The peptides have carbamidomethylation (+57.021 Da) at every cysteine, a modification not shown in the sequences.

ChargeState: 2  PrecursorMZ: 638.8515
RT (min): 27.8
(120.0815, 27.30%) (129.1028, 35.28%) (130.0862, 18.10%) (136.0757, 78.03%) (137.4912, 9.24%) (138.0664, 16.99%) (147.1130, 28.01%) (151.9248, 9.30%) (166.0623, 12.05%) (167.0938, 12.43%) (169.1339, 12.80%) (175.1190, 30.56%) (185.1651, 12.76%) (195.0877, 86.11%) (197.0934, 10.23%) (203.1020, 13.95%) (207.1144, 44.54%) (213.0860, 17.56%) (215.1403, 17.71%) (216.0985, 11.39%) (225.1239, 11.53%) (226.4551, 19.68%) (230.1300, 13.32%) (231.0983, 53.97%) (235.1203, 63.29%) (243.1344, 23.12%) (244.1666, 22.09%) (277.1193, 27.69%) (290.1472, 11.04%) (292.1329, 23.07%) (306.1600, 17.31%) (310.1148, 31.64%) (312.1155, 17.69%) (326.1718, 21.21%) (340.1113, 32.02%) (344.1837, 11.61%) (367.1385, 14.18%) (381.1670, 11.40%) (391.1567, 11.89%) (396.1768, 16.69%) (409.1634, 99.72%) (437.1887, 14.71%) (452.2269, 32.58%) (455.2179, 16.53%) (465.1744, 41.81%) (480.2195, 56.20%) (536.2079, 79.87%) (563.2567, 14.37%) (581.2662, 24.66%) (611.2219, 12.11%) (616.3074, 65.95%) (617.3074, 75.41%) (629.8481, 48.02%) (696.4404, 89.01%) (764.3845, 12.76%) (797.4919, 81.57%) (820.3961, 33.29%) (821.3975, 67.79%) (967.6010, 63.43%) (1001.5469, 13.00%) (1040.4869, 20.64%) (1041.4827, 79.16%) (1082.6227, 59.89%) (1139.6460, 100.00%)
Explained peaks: 175.1190 [y1], 696.4404 [y6], 797.4919 [y7], 967.6010 [y9], 1082.6227 [y10], 1139.6460 [y11], 195.0877 [b2], 310.1148 [b3], 367.1385 [b4], 480.2195 [b5], 581.2662 [b6], 1001.5469 [b10], 563.2567 [b6-18], 167.0938 [a2], 452.2269 [a5], 629.8481 [p-18^2]
Putative peptide: HGDGITPPIITR 99%
Monoisotopic mass: 1275.6935 Da | Error: -4.0 ppm | Cleavages seen: 8 of 11 | Neutral mass: 1275.688 Da | Residues whose order the peaks leave open: P7-I10

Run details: Sample conditions: organism: Mycobacterium smegmatis; material: cell lysate immunoprecipitate; treatment: anti-FLAG pull-down; time: 12 h growth. Proteolytic enzyme: trypsin. The instrument in this experiment was orbitrap; ions were fragmented by HCD.